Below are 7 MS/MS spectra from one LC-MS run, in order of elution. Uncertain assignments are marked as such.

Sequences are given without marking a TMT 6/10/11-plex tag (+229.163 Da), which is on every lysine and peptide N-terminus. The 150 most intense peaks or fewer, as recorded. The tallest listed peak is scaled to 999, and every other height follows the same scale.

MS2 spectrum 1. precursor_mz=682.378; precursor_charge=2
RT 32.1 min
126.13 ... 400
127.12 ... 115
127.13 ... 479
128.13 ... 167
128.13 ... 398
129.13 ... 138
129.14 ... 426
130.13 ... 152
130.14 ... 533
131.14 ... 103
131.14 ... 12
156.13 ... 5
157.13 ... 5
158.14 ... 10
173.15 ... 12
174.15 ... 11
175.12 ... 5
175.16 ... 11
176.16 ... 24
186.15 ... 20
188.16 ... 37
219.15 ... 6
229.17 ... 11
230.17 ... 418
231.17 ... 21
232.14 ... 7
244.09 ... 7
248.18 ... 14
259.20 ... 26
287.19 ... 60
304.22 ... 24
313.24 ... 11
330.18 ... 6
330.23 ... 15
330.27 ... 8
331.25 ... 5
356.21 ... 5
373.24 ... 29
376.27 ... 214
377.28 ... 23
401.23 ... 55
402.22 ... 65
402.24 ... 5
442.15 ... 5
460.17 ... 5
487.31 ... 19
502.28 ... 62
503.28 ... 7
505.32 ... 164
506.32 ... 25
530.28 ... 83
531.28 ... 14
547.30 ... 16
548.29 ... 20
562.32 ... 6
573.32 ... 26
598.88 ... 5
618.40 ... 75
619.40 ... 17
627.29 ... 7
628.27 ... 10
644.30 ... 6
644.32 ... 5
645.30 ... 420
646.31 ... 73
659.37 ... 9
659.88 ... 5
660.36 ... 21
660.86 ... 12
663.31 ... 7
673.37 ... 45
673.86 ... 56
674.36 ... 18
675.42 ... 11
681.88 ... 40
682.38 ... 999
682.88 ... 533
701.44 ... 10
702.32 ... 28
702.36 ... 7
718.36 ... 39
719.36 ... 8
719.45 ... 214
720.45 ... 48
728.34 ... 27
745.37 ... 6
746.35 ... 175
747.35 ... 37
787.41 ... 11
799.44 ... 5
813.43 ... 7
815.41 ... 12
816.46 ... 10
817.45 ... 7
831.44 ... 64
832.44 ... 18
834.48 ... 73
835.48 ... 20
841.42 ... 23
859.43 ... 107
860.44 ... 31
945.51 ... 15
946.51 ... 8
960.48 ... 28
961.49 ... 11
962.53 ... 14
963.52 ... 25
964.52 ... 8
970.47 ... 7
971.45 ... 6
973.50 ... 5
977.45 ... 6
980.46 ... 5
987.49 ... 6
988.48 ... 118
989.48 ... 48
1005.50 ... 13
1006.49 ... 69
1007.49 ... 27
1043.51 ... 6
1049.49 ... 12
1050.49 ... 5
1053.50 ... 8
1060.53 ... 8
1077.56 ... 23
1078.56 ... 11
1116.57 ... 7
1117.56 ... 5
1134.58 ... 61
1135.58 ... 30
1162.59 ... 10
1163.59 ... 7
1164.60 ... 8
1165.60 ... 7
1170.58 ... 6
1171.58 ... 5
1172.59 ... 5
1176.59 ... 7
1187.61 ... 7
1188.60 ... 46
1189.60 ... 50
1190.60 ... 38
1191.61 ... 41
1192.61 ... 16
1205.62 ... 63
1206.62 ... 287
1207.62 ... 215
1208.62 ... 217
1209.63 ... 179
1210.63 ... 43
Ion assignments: y1 = 376.27, y2 = 505.32, y3 = 618.40, y4 = 719.45, y6 = 962.53, y7 = 1077.56, b1 = 287.19, b2 = 402.22, b4 = 645.30, b5 = 746.35, b6 = 859.43, b7 = 988.48, y2-18 = 487.31, y4-18 = 701.44, y6-17 = 945.51, y7-17 = 1060.53, y7-18^2 = 530.28, b4-18 = 627.29, b4-17 = 628.27, b5-18 = 728.34, b6-18 = 841.42, b7-18 = 970.47, b7-17 = 971.45, a1 = 259.20, a5 = 718.36, a6 = 831.44, a7 = 960.48, p-18^2 = 673.37, p-17^2 = 673.86, p^2 = 682.38, int(NE) = 244.09, int(DNET) = 460.17, tag ion = 230.17, tag reporter = 126.13, tag reporter = 127.12, tag reporter = 127.13, tag reporter = 128.13, tag reporter = 128.13, tag reporter = 129.13, tag reporter = 129.14, tag reporter = 130.13, tag reporter = 130.14, tag reporter = 131.14, tag reporter = 131.14, tag ion 13C = 231.17, y1 13C = 377.28, y2 13C = 506.32, y3 13C = 619.40, b4 13C = 646.31, p-17^2 13C = 674.36, p^2 13C = 682.88, a5 13C = 719.36, y4 13C = 720.45, b5 13C = 747.35, a6 13C = 832.44, b6 13C = 860.44, y6-17 13C = 946.51, a7 13C = 961.49, b7 13C = 989.48, y7 13C = 1078.56
Likeliest peptide: GDNETIEK, about even, 60%; or other, about even, 40%

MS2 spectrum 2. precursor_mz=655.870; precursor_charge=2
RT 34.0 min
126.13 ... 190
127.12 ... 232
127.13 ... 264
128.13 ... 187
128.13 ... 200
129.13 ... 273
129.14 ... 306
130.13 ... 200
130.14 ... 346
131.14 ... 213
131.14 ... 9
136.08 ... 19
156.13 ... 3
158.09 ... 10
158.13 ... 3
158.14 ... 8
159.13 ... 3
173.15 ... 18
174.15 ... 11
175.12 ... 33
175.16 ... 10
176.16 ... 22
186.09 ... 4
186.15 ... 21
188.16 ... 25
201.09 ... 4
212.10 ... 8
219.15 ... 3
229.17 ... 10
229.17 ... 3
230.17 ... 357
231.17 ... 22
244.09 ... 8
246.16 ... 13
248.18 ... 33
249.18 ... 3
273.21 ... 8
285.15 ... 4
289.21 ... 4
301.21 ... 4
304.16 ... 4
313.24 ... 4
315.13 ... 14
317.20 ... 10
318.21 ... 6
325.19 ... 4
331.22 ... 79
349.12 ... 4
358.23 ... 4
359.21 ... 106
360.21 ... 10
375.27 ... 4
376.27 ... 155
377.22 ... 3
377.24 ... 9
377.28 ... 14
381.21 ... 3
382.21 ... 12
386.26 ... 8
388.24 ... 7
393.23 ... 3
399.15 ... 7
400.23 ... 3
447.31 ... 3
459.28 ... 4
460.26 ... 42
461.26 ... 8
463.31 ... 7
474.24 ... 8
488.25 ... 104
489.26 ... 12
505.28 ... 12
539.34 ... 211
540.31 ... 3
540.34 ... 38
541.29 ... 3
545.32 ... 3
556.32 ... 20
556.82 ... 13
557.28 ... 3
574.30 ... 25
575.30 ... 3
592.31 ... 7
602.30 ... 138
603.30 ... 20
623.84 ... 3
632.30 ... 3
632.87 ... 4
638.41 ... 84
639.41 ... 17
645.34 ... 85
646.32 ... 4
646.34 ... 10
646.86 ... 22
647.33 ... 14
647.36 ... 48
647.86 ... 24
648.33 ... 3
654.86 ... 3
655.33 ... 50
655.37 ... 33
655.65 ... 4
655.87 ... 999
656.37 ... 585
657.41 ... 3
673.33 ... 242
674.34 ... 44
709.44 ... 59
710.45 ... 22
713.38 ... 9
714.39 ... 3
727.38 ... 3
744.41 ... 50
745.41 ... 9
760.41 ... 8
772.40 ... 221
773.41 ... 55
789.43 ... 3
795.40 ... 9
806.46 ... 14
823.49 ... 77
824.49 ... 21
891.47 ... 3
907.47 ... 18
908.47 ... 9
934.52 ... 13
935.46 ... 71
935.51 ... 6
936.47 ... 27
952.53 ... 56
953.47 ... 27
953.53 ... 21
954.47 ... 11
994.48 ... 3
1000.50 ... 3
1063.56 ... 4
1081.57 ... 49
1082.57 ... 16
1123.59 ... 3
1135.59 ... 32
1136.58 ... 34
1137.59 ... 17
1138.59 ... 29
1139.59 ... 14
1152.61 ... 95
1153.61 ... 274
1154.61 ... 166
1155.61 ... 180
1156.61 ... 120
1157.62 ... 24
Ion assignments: y1 = 376.27, y2 = 539.34, y3 = 638.41, y4 = 709.44, y5 = 823.49, y6 = 952.53, b1 = 359.21, b2 = 488.25, b3 = 602.30, b4 = 673.33, b5 = 772.40, b6 = 935.46, y5-17 = 806.46, y6-18 = 934.52, a1 = 331.22, a2 = 460.26, a3 = 574.30, a4 = 645.34, a5 = 744.41, a6 = 907.47, p-18^2 = 646.86, p-17^2 = 647.36, p^2 = 655.87, int(NA-28) = 158.09, int(NA) = 186.09, int(EN) = 244.09, int(NAV) = 285.15, int(ENA) = 315.13, imm(Y) = 136.08, tag ion = 230.17, tag reporter = 126.13, tag reporter = 127.12, tag reporter = 127.13, tag reporter = 128.13, tag reporter = 128.13, tag reporter = 129.13, tag reporter = 129.14, tag reporter = 130.13, tag reporter = 130.14, tag reporter = 131.14, tag reporter = 131.14, tag ion 13C = 231.17, b1 13C = 360.21, y1 13C = 377.28, a2 13C = 461.26, b2 13C = 489.26, y2 13C = 540.34, a3 13C = 575.30, b3 13C = 603.30, y3 13C = 639.41, a4 13C = 646.34, p-17^2 13C = 647.86, p^2 13C = 656.37, b4 13C = 674.34, y4 13C = 710.45, a5 13C = 745.41, b5 13C = 773.41, y5 13C = 824.49, a6 13C = 908.47, y6-18 13C = 935.51, b6 13C = 936.47, y6 13C = 953.53
Likeliest peptide: EENAVYK, highly likely, 95%
Intensity explained: 80%
Species: Drosophila melanogaster

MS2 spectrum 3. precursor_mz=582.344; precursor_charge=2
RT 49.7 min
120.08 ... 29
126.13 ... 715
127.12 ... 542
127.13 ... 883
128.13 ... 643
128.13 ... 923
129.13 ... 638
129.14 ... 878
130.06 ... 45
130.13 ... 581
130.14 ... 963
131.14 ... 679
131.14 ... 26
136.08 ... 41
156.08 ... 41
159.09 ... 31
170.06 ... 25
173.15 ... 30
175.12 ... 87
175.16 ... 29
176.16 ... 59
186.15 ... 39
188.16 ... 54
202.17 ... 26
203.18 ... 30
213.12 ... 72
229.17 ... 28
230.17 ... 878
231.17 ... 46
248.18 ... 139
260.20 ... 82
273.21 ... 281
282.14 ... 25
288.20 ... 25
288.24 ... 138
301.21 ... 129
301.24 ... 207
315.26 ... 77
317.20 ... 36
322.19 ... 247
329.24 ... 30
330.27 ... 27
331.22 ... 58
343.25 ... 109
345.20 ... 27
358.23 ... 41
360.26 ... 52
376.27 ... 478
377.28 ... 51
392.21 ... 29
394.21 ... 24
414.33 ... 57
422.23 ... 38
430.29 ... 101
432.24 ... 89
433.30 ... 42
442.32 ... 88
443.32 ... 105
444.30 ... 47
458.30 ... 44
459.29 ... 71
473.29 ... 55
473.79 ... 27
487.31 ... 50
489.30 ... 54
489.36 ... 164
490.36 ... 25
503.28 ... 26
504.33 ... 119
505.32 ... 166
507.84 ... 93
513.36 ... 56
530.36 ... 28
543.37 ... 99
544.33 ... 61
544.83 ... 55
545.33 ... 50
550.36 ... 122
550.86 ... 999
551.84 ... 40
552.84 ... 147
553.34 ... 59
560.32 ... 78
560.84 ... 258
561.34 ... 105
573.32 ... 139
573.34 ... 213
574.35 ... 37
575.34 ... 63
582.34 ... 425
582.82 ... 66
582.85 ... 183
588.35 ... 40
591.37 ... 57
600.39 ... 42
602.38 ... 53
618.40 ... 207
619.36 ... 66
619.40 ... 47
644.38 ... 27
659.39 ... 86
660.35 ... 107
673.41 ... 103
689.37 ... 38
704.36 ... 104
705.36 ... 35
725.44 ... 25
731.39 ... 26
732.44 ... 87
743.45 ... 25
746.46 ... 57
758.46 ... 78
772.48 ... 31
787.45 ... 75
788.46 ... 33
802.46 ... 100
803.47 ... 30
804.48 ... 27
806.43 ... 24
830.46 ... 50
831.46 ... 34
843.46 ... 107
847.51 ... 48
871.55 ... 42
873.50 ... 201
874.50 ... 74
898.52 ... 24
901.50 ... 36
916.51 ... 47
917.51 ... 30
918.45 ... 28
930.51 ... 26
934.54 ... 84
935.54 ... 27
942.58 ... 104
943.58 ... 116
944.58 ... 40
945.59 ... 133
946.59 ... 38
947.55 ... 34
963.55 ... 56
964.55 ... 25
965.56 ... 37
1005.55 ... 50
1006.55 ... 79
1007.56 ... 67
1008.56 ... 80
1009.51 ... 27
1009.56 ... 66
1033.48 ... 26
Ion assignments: y1 = 376.27, y2 = 433.30, y3 = 504.33, y4 = 591.37, b1 = 317.20, b3 = 573.32, b4 = 660.35, b5 = 731.39, y3-17 = 487.31, y6-17 = 830.46, p^2 = 582.34, tag ion = 230.17, tag reporter = 126.13, tag reporter = 127.12, tag reporter = 127.13, tag reporter = 128.13, tag reporter = 128.13, tag reporter = 129.13, tag reporter = 129.14, tag reporter = 130.13, tag reporter = 130.14, tag reporter = 131.14, tag reporter = 131.14, tag ion 13C = 231.17, y1 13C = 377.28, p^2 13C = 582.85, y6-17 13C = 831.46
Likeliest peptide: SQQSAGK, more likely than not, 65%; or other, less likely, 35%

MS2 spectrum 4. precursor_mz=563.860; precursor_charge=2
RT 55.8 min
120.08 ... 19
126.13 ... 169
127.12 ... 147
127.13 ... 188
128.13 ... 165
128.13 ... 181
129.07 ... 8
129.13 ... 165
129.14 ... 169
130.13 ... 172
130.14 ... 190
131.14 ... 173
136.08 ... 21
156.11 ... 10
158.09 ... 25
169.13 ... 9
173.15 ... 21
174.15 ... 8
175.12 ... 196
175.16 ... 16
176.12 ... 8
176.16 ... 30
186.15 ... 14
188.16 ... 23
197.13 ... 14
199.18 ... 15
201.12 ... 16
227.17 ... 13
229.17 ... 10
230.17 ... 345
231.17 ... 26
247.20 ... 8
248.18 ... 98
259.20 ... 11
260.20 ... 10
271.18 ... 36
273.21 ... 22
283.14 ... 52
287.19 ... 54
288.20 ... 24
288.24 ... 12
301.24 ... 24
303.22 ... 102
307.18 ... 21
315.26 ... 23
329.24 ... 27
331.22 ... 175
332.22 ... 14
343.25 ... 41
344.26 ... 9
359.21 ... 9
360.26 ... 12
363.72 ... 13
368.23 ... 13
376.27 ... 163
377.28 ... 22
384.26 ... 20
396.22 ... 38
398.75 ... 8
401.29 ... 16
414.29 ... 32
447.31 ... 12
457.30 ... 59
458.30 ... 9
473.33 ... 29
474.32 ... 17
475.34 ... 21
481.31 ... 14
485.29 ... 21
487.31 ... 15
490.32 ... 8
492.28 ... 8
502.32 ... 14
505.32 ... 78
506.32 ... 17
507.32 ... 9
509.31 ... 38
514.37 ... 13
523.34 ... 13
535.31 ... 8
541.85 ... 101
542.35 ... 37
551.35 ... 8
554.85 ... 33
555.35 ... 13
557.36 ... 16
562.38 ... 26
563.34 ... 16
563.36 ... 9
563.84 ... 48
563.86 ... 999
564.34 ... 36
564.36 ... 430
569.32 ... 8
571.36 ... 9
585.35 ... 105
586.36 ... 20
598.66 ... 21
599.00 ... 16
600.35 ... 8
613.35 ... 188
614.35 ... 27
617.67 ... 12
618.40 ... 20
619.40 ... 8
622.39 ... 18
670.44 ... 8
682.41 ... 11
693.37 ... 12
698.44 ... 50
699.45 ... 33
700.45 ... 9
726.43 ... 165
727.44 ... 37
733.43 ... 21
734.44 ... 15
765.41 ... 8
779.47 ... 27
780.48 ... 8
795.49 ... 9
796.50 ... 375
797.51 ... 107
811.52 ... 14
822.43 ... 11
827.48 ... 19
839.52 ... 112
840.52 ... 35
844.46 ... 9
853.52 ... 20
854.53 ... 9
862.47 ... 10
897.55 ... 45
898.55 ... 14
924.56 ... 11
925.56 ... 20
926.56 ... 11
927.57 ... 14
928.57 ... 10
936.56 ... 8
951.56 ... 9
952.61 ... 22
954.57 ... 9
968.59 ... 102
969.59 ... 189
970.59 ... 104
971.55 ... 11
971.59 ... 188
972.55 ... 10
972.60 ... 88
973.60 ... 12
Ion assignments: y1 = 175.12, y2 = 288.20, y3 = 401.29, y4 = 514.37, y7 = 796.50, y7^2 = 398.75, b1 = 331.22, b3 = 485.29, b4 = 613.35, b5 = 726.43, b6 = 839.52, b7 = 952.61, y1-17 = 158.09, y2-17 = 271.18, y3-17 = 384.26, y7-17 = 779.47, a1 = 303.22, a3 = 457.30, a4 = 585.35, a5 = 698.44, a6 = 811.52, p-18^2 = 554.85, p^2 = 563.86, int(PGQ) = 283.14, int(PGQI) = 396.22, int(PGQIL) = 509.31, int(PGQILI) = 622.39, tag ion = 230.17, tag reporter = 126.13, tag reporter = 127.12, tag reporter = 127.13, tag reporter = 128.13, tag reporter = 128.13, tag reporter = 129.13, tag reporter = 129.14, tag reporter = 130.13, tag reporter = 130.14, tag reporter = 131.14, y1 13C = 176.12, tag ion 13C = 231.17, b1 13C = 332.22, a3 13C = 458.30, p-18^2 13C = 555.35, p^2 13C = 564.36, a4 13C = 586.36, b4 13C = 614.35, a5 13C = 699.45, a5 13C2 = 700.45, b5 13C = 727.44, y7-17 13C = 780.48, y7 13C = 797.51, b6 13C = 840.52
Likeliest peptide: TPGQILIR, more likely than not, 80%; or other, less likely, 20%

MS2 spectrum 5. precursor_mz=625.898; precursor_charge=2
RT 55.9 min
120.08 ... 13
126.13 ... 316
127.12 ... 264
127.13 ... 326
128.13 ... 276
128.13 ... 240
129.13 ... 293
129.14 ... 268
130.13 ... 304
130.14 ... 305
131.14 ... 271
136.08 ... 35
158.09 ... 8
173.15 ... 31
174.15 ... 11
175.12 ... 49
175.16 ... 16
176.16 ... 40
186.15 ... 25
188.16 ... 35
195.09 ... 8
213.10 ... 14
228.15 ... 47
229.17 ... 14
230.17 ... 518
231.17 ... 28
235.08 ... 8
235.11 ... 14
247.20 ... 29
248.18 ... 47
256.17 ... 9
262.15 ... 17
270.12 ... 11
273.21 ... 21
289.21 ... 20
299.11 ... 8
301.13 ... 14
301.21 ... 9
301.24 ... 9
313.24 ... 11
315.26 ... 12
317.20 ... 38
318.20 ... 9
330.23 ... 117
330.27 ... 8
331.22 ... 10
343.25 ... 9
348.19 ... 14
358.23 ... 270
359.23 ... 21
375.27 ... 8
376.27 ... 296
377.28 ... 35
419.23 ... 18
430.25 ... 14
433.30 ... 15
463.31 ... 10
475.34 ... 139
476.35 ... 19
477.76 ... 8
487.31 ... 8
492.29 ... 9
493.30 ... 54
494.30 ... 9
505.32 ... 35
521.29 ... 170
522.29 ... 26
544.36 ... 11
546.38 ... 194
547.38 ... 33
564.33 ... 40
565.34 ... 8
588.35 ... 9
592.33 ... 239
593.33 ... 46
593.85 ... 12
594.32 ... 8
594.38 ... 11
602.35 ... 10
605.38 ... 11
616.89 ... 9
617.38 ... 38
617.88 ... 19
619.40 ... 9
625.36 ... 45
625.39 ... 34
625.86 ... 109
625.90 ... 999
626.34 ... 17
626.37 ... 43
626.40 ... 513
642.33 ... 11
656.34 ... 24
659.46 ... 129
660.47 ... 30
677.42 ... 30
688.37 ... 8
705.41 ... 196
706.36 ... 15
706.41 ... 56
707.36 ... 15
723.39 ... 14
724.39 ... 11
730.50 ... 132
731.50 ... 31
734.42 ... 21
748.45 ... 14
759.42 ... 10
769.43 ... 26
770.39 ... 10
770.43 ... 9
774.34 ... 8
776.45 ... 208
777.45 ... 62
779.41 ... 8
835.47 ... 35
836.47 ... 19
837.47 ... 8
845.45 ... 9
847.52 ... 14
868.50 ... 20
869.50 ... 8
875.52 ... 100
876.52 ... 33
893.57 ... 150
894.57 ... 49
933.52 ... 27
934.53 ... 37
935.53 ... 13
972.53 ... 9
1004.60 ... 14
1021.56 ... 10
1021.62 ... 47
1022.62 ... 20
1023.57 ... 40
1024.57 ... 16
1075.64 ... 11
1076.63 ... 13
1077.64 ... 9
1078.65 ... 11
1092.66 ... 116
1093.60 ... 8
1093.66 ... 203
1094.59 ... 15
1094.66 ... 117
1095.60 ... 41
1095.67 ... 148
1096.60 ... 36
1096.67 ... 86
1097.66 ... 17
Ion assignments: y1 = 376.27, y2 = 475.34, y3 = 546.38, y4 = 659.46, y4^2 = 330.23, y5 = 730.50, y6 = 893.57, b1 = 358.23, b2 = 521.29, b3 = 592.33, b4 = 705.41, b5 = 776.45, b6 = 875.52, b5-17 = 759.42, a2 = 493.30, a3 = 564.33, a4 = 677.42, a5 = 748.45, a6 = 847.52, p-18^2 = 616.89, p-17^2 = 617.38, p^2 = 625.90, int(YA) = 235.11, int(ALA) = 256.17, int(YAL) = 348.19, int(YALA) = 419.23, imm(Y) = 136.08, tag ion = 230.17, tag reporter = 126.13, tag reporter = 127.12, tag reporter = 127.13, tag reporter = 128.13, tag reporter = 128.13, tag reporter = 129.13, tag reporter = 129.14, tag reporter = 130.13, tag reporter = 130.14, tag reporter = 131.14, tag ion 13C = 231.17, b1 13C = 359.23, y1 13C = 377.28, y2 13C = 476.35, a2 13C = 494.30, b2 13C = 522.29, y3 13C = 547.38, a3 13C = 565.34, b3 13C = 593.33, p-17^2 13C = 617.88, p^2 13C = 626.40, y4 13C = 660.47, b4 13C = 706.41, y5 13C = 731.50, b5 13C = 777.45, b6 13C = 876.52, y6 13C = 894.57
Likeliest peptide: QYALAVK, highly likely, 90%
Intensity explained: 77%
Species: Drosophila melanogaster

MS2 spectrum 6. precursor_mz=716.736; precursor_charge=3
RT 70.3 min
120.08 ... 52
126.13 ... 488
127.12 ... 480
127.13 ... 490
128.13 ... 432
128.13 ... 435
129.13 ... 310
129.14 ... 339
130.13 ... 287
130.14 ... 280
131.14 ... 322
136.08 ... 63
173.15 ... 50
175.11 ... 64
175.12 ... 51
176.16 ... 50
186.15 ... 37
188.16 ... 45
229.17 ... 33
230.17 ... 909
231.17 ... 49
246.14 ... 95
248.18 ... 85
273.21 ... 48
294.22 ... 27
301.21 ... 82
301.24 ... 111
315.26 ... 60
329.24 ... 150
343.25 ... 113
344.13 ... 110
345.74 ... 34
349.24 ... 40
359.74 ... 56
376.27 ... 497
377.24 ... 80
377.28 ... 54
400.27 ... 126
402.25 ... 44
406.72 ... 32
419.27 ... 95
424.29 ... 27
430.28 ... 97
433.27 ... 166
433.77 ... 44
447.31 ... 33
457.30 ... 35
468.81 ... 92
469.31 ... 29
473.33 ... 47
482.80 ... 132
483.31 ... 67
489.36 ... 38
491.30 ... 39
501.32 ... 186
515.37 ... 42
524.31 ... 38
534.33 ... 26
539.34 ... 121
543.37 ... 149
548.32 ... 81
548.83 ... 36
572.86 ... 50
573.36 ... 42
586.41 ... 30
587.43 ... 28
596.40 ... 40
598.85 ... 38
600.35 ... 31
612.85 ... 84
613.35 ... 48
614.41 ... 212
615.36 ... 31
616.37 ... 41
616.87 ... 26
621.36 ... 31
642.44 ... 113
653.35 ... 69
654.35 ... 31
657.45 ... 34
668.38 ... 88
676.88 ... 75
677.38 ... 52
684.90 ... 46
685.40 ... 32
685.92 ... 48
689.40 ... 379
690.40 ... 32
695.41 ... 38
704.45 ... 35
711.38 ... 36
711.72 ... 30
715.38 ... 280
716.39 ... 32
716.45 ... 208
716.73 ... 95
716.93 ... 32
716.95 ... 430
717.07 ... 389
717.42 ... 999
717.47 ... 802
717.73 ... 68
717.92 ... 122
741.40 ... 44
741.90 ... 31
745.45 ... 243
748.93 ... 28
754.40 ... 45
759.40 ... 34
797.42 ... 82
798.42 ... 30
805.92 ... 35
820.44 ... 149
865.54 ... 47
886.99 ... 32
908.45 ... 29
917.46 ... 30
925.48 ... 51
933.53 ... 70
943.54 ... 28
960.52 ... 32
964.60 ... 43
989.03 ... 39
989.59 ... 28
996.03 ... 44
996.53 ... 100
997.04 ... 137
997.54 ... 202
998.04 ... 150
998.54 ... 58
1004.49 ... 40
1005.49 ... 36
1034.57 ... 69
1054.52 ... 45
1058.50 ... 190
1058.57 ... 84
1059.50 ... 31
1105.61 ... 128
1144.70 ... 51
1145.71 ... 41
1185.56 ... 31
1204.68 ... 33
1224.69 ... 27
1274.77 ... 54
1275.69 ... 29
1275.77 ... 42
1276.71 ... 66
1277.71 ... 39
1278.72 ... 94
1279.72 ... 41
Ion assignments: y1 = 376.27, y3^2 = 424.29, y6 = 1144.70, y6^2 = 572.86, y7^2 = 616.37, b1 = 377.24, b2 = 524.31, b3 = 653.35, b4 = 754.40, b5 = 917.46, b6 = 1004.49, a1 = 349.24, p^3 = 716.73, imm(F) = 120.08, imm(Y) = 136.08, tag ion = 230.17, tag reporter = 126.13, tag reporter = 127.12, tag reporter = 127.13, tag reporter = 128.13, tag reporter = 128.13, tag reporter = 129.13, tag reporter = 129.14, tag reporter = 130.13, tag reporter = 130.14, tag reporter = 131.14, tag ion 13C = 231.17, y1 13C = 377.28, y6^2 13C = 573.36, y7^2 13C = 616.87, b3 13C = 654.35, b6 13C = 1005.49, y6 13C = 1145.71
Likeliest peptide: FFETYSPAENKK, more likely than not, 80%; or other, less likely, 20%

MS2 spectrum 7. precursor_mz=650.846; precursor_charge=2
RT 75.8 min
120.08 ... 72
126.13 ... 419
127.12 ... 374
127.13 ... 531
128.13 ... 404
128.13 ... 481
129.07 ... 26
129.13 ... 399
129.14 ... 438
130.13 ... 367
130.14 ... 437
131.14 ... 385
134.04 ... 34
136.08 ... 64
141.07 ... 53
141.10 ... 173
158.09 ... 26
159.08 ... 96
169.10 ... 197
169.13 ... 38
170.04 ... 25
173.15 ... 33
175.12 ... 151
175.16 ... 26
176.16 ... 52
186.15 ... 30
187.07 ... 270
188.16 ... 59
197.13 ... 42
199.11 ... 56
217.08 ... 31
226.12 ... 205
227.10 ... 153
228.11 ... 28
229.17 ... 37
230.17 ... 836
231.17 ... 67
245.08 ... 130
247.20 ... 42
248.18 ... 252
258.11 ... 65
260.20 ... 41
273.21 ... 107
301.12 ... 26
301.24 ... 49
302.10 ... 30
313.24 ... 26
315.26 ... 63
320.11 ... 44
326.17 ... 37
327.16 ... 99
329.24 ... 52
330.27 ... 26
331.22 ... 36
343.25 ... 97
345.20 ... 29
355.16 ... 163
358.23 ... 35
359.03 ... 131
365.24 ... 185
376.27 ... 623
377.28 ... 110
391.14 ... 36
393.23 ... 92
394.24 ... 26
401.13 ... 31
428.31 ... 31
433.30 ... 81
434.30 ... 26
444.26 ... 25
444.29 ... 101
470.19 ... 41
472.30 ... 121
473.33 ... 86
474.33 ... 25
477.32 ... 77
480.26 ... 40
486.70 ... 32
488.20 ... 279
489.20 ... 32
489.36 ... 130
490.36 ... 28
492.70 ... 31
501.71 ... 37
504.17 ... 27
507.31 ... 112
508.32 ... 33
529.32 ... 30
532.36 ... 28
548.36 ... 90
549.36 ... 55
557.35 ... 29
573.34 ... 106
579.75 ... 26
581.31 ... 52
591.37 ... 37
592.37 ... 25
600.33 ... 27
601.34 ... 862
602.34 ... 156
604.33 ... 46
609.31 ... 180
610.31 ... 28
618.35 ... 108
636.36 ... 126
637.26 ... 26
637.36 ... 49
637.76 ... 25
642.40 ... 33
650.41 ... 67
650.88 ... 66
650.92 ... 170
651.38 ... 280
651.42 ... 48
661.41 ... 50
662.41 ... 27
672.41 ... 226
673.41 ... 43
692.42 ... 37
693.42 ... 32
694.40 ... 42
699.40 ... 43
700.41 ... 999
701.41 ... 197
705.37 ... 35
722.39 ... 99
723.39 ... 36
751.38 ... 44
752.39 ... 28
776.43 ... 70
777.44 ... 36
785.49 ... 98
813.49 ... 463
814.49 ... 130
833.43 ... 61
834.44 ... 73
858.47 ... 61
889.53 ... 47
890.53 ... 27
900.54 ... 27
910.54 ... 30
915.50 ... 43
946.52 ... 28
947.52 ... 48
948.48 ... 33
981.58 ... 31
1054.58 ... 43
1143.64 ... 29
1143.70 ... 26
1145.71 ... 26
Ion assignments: y1 = 134.04, y3 = 320.11, y4 = 391.14, y5 = 488.20, b1 = 343.25, b2 = 472.30, b3 = 601.34, b4 = 700.41, b5 = 813.49, b6 = 910.54, b7 = 981.58, y2-18 = 245.08, y3-18 = 302.10, y5-18 = 470.19, a1 = 315.26, a3 = 573.34, a4 = 672.41, a5 = 785.49, int(PAG) = 226.12, int(AGE) = 258.11, int(PAGE) = 355.16, tag ion = 230.17, tag reporter = 126.13, tag reporter = 127.12, tag reporter = 127.13, tag reporter = 128.13, tag reporter = 128.13, tag reporter = 129.13, tag reporter = 129.14, tag reporter = 130.13, tag reporter = 130.14, tag reporter = 131.14, tag ion 13C = 231.17, y5 13C = 489.20, b3 13C = 602.34, a4 13C = 673.41, b4 13C = 701.41, b5 13C = 814.49
Likeliest peptide: LEEVIPAGED, highly likely, 95%
Intensity explained: 57%
Species: Drosophila melanogaster

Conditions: Taxonomy: Drosophila melanogaster. Experimental condition: run type: fraction series; strain: w1118; material: thorax (skeletal muscle), male; mixed conditions: age 1 week and 8 weeks; fraction: 3. Proteins were proteolysed with trypsin. Spectra from Orbitrap Fusion, fragmentation method HCD.